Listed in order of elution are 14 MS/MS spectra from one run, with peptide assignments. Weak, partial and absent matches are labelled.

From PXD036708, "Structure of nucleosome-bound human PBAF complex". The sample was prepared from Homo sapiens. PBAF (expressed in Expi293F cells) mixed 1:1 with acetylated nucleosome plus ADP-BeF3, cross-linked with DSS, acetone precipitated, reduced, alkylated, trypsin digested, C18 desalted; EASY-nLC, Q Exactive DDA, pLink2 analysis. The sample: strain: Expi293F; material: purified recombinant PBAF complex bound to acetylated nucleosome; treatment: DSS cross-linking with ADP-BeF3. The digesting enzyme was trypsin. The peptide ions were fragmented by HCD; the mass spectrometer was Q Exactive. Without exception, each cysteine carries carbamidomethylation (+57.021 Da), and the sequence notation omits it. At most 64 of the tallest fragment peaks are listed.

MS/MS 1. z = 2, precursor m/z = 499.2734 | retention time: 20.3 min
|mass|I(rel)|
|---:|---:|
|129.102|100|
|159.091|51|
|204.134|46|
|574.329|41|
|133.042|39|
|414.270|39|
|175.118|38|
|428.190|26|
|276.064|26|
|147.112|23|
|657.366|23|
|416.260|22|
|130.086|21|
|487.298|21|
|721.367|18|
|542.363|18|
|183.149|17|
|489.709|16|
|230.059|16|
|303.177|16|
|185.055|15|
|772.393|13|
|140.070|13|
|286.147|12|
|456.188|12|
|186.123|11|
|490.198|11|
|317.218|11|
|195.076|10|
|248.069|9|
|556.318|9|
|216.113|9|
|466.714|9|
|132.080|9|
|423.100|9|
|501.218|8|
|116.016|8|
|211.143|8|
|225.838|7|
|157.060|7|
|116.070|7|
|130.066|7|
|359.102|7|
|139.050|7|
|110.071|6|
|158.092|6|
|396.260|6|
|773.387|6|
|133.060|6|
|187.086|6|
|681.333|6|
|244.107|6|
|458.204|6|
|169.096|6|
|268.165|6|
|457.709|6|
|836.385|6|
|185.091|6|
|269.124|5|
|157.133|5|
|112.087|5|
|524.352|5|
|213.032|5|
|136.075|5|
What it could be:
1. [-18.0106]-ETGWKPLGK (70%)
Explained peaks:
129.10  y1-H2O
130.09  y1-NH3
147.11  y1
159.09  W immonium
185.09  a2
186.12  y2-H2O
195.08  b2-H2O
204.13  y2
268.17  int. PLG
317.22  y3
396.26  y4-H2O
414.27  y4
428.19  a4
456.19  b4
542.36  y5
681.33  b6

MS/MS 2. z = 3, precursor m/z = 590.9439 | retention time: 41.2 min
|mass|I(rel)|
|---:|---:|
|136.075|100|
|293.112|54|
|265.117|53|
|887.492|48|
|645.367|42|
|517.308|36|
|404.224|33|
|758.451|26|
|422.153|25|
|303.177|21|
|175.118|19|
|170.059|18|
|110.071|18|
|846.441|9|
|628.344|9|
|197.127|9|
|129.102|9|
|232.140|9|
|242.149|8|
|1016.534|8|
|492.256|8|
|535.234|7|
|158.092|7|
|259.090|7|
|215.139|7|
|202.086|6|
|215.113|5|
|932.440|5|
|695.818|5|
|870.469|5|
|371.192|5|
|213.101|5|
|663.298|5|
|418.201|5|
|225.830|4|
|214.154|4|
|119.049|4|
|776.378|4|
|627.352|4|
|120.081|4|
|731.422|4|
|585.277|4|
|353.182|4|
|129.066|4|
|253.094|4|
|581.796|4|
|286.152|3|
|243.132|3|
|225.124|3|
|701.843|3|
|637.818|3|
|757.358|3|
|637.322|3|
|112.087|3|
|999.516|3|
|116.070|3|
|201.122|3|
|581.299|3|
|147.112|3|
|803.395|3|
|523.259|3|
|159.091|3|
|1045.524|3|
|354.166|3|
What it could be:
1. WAQ[-17.0265]EDLLEEQKDGAR (40%)
Explained peaks:
112.09  R-NH3 immonium
158.09  y1-NH3
159.09  W immonium
175.12  y1
286.15  y3-NH3
303.18  y3
418.20  y4
585.28  precursor-NH3+++
637.32  y11++
701.84  y12++
757.36  y13++
803.40  y7
932.44  y8
1045.52  y9

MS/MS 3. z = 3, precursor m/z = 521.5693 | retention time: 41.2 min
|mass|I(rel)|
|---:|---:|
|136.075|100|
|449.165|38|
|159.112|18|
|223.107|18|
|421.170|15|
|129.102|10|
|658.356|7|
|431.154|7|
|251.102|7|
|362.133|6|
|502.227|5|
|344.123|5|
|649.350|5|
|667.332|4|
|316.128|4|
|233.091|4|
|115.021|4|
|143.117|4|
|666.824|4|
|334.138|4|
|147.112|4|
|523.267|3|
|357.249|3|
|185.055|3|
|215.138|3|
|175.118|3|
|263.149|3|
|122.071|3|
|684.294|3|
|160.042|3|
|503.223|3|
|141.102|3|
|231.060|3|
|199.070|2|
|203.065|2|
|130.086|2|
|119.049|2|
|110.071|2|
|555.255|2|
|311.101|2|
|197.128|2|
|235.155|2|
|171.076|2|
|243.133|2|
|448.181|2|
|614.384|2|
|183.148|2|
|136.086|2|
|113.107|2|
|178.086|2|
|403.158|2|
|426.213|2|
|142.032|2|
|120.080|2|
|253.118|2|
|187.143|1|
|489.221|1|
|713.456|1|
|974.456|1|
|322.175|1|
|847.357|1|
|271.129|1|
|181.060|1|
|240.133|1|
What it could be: none found

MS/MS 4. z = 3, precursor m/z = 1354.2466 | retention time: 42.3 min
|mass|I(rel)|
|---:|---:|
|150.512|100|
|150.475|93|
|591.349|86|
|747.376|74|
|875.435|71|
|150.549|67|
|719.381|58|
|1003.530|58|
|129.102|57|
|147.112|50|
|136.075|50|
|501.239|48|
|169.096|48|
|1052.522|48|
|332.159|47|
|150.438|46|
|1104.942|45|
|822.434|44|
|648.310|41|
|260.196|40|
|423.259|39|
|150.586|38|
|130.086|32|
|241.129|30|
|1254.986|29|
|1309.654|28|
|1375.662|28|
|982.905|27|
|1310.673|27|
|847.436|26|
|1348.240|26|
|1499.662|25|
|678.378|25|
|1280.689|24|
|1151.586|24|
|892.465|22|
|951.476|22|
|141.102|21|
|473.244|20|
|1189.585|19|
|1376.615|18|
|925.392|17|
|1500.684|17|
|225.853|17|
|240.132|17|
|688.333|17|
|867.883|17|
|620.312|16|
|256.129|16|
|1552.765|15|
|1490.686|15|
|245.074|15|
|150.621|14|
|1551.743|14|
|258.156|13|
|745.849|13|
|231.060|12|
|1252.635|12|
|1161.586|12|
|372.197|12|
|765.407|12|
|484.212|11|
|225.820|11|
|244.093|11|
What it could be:
1. TRNEFVQKGEADDEDDDEDGQDNQGTVTEGSSPAYLK via the M+1 peak (85%)
Matched intensity: 72%; Protein's organism: Homo sapiens
Explained peaks:
129.10  y1-H2O
130.09  y1-NH3
136.08  Y immonium
141.10  int. PA-CO
147.11  y1
169.10  int. PA
231.06  int. DD
241.13  b2-NH3
244.09  int. NE
245.07  int. DE
256.13  int. SPA
258.16  b2
260.20  y2
332.16  int. PAY
372.20  b3
423.26  y3
473.24  a4
484.21  b4-NH3
501.24  b4
591.35  y5
620.31  a5
648.31  b5
678.38  y6
688.33  b12++
719.38  a6
745.85  b13++
747.38  b6
765.41  y7
822.43  y8
847.44  a7
867.88  b15++
875.44  b7
925.39  b16++
951.48  y9
982.91  b17++
1003.53  b8
1052.52  y10
1104.94  b19++
1151.59  y11
1189.59  b10
1252.64  y12
1254.99  b22++
1309.65  y13
1348.24  precursor-NH3+++
1375.66  b12
1490.69  b13
1551.74  y15

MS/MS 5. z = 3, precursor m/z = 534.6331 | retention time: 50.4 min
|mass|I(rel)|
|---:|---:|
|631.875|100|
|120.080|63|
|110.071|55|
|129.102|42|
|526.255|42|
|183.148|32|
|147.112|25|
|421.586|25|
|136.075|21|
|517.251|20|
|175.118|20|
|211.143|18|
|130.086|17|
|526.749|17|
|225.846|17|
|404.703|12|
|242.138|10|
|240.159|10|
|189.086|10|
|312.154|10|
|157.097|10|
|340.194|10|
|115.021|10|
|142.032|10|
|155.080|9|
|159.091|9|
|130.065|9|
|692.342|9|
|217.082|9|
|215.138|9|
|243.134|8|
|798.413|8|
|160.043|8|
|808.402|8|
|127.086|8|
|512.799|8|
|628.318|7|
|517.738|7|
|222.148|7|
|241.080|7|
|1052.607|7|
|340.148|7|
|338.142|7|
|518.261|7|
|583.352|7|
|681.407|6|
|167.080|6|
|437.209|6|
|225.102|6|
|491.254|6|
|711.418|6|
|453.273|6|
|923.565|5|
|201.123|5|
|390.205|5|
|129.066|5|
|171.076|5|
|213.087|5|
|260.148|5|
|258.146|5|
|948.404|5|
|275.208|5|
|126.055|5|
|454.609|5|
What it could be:
1. EE[-18.0106]VPLELVEAHVKK (45%)
2. E[-18.0106]EVPLELVEAHVKK (45%)
Localization is not certain.
Protein's organism: Homo sapiens
Explained peaks (top candidate):
110.07  H immonium
129.10  y1-H2O
130.09  y1-NH3
147.11  y1
213.09  a2
241.08  b2
275.21  y2
312.15  a3
338.14  int. EAH
340.15  b3
421.59  y11+++
437.21  b4
453.27  int. PLEL
454.61  y12+++
583.35  y10++
631.88  y11++
681.41  y12++
711.42  y6
923.57  y8
1052.61  y9

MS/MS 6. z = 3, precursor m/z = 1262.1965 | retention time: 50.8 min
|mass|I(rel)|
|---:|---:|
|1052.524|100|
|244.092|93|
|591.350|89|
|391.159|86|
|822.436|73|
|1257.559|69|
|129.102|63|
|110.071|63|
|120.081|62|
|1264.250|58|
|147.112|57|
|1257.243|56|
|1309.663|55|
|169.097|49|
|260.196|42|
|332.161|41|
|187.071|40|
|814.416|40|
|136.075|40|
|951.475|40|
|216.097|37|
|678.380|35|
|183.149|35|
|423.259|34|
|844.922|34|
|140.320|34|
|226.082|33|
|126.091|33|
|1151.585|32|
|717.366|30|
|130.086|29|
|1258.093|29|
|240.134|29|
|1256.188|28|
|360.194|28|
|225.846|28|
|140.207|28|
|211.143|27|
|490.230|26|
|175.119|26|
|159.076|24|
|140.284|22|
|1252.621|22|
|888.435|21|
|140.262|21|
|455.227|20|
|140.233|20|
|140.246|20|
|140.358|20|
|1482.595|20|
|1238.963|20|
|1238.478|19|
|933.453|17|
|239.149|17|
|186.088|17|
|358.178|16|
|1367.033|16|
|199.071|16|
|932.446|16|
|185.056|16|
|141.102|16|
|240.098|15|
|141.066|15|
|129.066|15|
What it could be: no reliable match

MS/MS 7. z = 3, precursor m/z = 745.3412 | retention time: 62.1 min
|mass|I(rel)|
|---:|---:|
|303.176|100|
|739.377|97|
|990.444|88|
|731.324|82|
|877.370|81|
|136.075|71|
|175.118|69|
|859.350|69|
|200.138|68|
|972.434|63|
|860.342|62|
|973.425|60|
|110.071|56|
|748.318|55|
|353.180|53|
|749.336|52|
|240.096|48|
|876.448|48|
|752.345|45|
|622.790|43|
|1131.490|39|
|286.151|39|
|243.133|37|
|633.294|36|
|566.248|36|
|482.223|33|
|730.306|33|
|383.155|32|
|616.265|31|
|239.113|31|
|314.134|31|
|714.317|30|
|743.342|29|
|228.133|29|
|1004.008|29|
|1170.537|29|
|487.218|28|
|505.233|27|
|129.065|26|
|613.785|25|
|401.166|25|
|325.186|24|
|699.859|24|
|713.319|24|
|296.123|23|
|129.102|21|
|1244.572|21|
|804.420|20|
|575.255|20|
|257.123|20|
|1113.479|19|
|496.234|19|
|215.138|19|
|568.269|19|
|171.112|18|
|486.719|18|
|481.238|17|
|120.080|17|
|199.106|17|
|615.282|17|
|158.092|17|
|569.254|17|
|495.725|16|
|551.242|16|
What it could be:
1. QQIES[-18.0106]YPTDSILEDQSDQR (60%)
2. QQIESYPTD[-18.0106]SILEDQSDQR (10%)
3. QQIESYPT[-18.0106]DSILEDQSDQR (5%)
4. QQIESYPTDS[-18.0106]ILEDQSDQR (5%)
Localization is not certain.
Explained peaks (top candidate):
136.08  Y immonium
158.09  y1-NH3
171.11  int. PT-CO
175.12  y1
199.11  int. PT
215.14  int. IE-CO
239.11  b2-H2O
240.10  b2-NH3
243.13  int. IE
257.12  b2
286.15  y2-NH3
296.12  int. PTD-H2O
303.18  y2
314.13  int. PTD
353.18  b3-NH3
401.17  int. PTDS
481.24  b4-H2O
482.22  b4-NH3
486.72  y8-H2O++
487.22  y4-H2O
495.73  y8++
505.23  y4
551.24  b5-NH3
568.27  b5
615.28  y5-H2O
616.27  y5-NH3
633.29  y5
713.32  b6-H2O
730.31  y6-H2O
743.34  y13-H2O++
748.32  y6
752.35  y13++
859.35  y7-H2O
972.43  y8-H2O
973.43  y8-NH3
990.44  y8
1113.48  b10-H2O
1131.49  b10
1244.57  b11

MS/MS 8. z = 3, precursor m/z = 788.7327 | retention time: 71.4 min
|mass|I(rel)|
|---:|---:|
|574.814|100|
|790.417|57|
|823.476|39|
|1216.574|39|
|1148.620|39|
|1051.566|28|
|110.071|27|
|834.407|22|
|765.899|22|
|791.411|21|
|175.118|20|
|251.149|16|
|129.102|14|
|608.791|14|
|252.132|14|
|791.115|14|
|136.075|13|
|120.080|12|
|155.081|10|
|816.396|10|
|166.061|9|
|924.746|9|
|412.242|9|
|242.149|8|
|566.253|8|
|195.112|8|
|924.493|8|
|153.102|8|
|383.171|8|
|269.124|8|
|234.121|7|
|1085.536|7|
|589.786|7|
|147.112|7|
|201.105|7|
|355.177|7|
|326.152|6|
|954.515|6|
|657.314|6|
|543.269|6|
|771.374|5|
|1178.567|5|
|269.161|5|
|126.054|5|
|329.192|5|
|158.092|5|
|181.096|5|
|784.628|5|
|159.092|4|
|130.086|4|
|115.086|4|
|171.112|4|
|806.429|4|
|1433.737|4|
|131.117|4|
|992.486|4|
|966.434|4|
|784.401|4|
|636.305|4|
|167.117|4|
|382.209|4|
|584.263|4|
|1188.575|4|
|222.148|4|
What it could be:
1. IHPSGSGPTPPGMPPMPGNILGPR (90%)
Matched intensity: 63%; Protein's organism: Homo sapiens; Specificity: one end was not made by the enzyme
Explained peaks:
110.07  H immonium
155.08  int. GP
158.09  y1-NH3
167.12  int. PP-CO
171.11  int. LG
175.12  y1
195.11  int. PP
251.15  b2
252.13  int. PPG
269.12  int. PGN
326.15  int. MPP
329.19  y3
382.21  int. PGNI
383.17  int. PPGM
412.24  y8++
543.27  b12++
574.81  y11++
608.79  b13++
636.31  b7
657.31  b14++
765.90  y15++
816.40  b9-H2O
823.48  y8
834.41  b9
954.52  y9
1051.57  y10
1085.54  b12
1148.62  y11
1188.58  a13
1216.57  b13
1433.74  y14

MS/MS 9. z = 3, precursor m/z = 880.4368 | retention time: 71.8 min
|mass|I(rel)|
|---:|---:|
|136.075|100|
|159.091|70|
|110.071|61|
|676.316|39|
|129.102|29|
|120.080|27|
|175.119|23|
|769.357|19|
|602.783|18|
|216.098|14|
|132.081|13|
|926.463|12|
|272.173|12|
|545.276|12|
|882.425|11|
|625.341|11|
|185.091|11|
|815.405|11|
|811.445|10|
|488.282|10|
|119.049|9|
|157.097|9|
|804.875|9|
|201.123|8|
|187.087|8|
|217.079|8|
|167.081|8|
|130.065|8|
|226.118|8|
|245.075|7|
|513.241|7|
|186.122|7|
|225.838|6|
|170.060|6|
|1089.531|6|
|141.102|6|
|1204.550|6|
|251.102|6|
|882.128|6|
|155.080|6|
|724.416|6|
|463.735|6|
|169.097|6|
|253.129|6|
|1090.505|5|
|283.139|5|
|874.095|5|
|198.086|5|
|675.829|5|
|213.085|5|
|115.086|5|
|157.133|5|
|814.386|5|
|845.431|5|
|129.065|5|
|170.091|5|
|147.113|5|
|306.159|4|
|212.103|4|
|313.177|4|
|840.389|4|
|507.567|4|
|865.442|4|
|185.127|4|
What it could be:
1. HHIIIPSYAAWFDYNSVHAIER (40%)
Explained peaks:
110.07  H immonium
120.08  F immonium
136.08  Y immonium
157.10  int. PS-CO
157.13  int. AI-CO
159.09  W immonium
167.08  int. PS-H2O
175.12  y1
185.09  int. PS
185.13  int. AI
251.10  int. SY
313.18  y5++
488.28  y4
625.34  y5
675.83  y11++
676.32  int. PSYAAW
724.42  y6
811.45  y7

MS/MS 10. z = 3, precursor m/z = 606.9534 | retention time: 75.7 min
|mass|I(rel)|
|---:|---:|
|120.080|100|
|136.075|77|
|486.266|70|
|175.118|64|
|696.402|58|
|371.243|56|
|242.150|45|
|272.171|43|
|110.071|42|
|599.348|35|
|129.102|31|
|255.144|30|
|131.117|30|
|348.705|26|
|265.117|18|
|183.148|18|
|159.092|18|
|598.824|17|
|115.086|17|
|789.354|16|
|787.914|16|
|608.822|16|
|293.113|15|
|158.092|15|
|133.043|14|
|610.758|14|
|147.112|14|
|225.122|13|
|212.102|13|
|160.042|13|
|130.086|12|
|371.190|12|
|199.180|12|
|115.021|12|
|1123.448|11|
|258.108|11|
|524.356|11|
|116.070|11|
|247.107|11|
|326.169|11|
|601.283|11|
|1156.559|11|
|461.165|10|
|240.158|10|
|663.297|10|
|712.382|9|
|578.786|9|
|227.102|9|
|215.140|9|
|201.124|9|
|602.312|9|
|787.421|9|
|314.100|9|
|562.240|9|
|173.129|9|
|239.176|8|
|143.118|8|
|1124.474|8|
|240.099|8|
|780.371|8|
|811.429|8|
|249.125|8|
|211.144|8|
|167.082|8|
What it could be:
1. IQEYEFT[-18.0106]DDPIDVPR (50%)
2. IQEYEFTD[-18.0106]DPIDVPR (40%)
Localization is not certain.
Protein's organism: Homo sapiens
Explained peaks (top candidate):
120.08  F immonium
136.08  Y immonium
158.09  y1-NH3
175.12  y1
183.15  int. PI-CO
211.14  int. PI
225.12  b2-NH3
240.10  int. QE-H2O
242.15  b2
255.14  y2-NH3
258.11  int. QE
265.12  int. EY-CO
272.17  y2
293.11  int. EY
314.10  int. T[-18.0106]DD
326.17  int. DPI
348.71  y6++
371.19  b3
371.24  y3
461.17  int. FT[-18.0106]DD
486.27  y4
578.79  y10++
599.35  y5
601.28  precursor-NH3+++
663.30  b5
696.40  y6
789.35  y13++
811.43  y7
1123.45  b9
1156.56  y10

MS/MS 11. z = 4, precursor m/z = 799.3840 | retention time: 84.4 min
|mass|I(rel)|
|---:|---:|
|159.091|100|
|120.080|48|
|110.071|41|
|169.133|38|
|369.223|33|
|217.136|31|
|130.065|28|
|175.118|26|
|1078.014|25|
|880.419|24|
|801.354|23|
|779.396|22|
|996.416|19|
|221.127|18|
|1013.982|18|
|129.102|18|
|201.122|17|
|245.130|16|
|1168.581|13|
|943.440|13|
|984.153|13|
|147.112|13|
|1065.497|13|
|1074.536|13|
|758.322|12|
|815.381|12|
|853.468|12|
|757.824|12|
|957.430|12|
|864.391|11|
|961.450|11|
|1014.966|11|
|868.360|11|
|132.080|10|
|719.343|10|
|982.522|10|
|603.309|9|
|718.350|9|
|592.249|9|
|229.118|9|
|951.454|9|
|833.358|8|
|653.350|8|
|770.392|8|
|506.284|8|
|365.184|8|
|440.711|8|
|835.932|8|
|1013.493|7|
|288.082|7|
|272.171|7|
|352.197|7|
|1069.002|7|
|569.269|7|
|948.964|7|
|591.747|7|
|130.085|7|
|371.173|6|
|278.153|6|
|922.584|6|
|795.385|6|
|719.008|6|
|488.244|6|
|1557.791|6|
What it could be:
1. DLISDRN[+0.9840]KSHEGTSGEWIWESLFHPPR (75%)
Explained peaks:
110.07  H immonium
120.08  F immonium
159.09  W immonium
175.12  y1
201.12  a2
229.12  b2
245.13  y4-NH3++
272.17  y2
352.20  y3-NH3
369.22  y3
506.28  y4
653.35  y5
815.38  b7
853.47  y7
864.39  b16++
957.43  b17++
1013.49  b9-NH3
1013.98  b18++
1168.58  y9

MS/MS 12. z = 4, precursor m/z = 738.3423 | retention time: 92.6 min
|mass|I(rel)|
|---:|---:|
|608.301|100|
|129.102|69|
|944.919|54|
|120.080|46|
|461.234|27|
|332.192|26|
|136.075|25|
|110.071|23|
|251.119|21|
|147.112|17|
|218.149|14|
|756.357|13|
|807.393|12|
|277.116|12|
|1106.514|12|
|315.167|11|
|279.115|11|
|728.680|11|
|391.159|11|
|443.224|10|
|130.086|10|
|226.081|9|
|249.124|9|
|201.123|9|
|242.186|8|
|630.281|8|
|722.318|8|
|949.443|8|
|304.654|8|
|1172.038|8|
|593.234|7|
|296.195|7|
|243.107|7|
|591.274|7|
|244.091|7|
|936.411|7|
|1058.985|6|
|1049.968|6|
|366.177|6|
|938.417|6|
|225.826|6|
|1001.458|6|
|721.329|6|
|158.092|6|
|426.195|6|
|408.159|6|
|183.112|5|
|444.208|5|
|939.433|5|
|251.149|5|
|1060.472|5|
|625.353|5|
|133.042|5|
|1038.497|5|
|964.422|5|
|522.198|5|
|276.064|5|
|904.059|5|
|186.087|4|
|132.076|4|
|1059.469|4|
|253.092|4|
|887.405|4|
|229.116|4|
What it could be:
1. LKNQEYETLDHLECDLN[-17.0265]LMFENAK (75%)
Explained peaks:
110.07  H immonium
120.08  F immonium
129.10  y1-H2O
130.09  y1-NH3
133.04  C(cam) immonium
136.08  Y immonium
147.11  y1
158.09  int. NA-CO
186.09  int. NA
201.12  y2-NH3
218.15  y2
226.08  int. EN-H2O
229.12  int. LD
242.19  b2
243.11  int. NQ
244.09  int. EN
249.12  int. FE-CO
251.12  int. MF-CO
251.15  int. HL
253.09  int. DH
276.06  int. CD
277.12  int. FE
279.12  int. MF
304.65  y5++
315.17  y3-NH3
332.19  y3
366.18  int. LDH
391.16  int. FEN
408.16  int. MFE
443.22  y4-H2O
444.21  y4-NH3
461.23  y4
522.20  int. MFEN
591.27  y5-NH3
608.30  y5
630.28  b15+++
721.33  y6-H2O
722.32  y6-NH3
807.39  b13++
887.41  b14++
936.41  b15-NH3++
944.92  b15++
949.44  y8
964.42  y16-NH3++
1001.46  b16++
1049.97  b17++
1106.51  b18++
1172.04  b19++

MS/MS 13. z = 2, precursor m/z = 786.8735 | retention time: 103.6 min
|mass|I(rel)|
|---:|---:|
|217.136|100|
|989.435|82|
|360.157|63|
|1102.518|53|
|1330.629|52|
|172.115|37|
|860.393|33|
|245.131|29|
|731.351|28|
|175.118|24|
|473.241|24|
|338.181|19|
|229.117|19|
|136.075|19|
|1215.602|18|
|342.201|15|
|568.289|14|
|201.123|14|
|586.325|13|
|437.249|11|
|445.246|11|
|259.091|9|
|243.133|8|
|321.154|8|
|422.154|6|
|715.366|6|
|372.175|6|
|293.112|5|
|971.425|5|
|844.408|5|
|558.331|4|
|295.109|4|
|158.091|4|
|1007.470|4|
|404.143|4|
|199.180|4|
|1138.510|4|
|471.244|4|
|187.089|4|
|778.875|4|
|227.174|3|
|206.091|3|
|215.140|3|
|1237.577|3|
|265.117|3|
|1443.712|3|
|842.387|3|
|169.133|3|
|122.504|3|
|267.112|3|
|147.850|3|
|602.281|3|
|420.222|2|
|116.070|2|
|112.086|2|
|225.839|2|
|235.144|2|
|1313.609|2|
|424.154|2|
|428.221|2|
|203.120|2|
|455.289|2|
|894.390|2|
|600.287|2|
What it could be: no peptide assigned

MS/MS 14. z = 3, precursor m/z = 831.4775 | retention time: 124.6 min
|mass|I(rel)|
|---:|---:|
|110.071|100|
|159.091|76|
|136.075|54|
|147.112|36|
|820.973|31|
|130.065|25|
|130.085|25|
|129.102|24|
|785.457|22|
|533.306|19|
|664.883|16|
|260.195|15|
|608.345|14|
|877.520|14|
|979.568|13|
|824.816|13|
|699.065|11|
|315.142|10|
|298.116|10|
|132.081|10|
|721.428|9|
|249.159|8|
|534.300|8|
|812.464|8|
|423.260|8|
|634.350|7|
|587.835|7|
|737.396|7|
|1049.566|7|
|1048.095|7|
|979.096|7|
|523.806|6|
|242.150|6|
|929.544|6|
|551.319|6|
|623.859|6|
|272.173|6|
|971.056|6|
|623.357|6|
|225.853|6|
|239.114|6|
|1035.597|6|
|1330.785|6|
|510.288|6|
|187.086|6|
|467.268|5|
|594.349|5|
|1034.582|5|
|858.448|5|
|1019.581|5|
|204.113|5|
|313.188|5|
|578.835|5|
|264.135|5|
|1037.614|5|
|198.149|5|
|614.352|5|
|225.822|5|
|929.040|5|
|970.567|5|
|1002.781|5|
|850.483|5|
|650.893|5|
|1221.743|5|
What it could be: no peptide assigned